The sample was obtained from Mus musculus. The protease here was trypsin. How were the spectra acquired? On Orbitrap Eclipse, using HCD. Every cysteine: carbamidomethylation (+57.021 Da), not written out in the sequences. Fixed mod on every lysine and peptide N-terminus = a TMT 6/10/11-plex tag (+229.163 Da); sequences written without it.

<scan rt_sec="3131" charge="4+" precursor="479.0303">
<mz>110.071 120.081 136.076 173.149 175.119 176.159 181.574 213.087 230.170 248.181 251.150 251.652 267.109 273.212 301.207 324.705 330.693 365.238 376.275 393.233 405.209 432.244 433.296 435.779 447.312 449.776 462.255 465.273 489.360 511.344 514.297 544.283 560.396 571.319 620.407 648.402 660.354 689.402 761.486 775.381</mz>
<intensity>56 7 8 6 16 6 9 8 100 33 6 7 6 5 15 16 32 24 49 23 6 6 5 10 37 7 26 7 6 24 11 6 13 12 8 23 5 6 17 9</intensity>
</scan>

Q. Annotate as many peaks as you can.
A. tag ion = 230.170; imm H = 110.071; y1 = 376.275; y2 = 447.312; b3 = 511.344; b4 = 648.402; b5 = 761.486; b4++ = 324.705; b1 = 301.207; y3 = 560.396; b8++ = 571.319; b7++ = 514.297; int PD = 213.087; a4 = 620.407; b6++ = 449.776; int HE = 267.109; int LH = 251.150; a1 = 273.212

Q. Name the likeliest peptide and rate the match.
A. {"APLHLHENPDLAK": 0.99}

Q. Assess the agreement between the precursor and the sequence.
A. m/z calculated: 479.0307. Resulting error: -0.8 ppm.

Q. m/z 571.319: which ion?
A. m/z 571.319, ion b8++, the first 8 residues (APLHLHEN), charge 2+.

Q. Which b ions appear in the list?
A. b1, b3, b4, b5, b6, b7 and b8.

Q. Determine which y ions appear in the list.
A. y1, y2 and y3.